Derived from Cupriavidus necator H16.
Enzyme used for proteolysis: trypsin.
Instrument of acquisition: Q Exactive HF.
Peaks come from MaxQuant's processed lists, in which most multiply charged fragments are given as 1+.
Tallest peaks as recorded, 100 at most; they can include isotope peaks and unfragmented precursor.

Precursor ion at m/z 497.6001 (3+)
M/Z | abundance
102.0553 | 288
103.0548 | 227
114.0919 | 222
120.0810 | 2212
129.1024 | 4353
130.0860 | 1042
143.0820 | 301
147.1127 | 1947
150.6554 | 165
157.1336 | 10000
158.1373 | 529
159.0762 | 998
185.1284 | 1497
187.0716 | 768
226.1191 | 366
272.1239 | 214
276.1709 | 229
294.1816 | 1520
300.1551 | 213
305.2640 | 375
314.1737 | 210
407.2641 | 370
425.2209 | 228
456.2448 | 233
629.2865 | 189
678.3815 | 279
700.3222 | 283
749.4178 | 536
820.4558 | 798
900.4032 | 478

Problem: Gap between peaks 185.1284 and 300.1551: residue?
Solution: Between the peaks lies a gap of 115.0267, matching aspartate (D), for which the residue mass is 115.0269.

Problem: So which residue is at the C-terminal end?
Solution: Lysine, i.e. K.

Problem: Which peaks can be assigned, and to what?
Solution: 102.0553 is imm. E, 120.0810 is imm. F, 129.1024 is y1-H2O, 130.0860 is y1-NH3, 143.0820 is internal AA, 147.1127 is y1, 157.1336 is a2, 158.1373 is a2 13C, 159.0762 is internal DA-CO, 185.1284 is b2, 187.0716 is internal DA, 272.1239 is internal AAE, 276.1709 is y2-H2O, 294.1816 is y2, 300.1551 is b3, 314.1737 is internal AEI, 407.2641 is y3, 678.3815 is y6, 749.4178 is y7, 820.4558 is y8

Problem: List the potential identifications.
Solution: AIDAGDKAAAAEIFK
Probability: 0.99

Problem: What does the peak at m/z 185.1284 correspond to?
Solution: That's b2 at m/z 185.1284, in other words the first 2 residues (AI), charge 1+.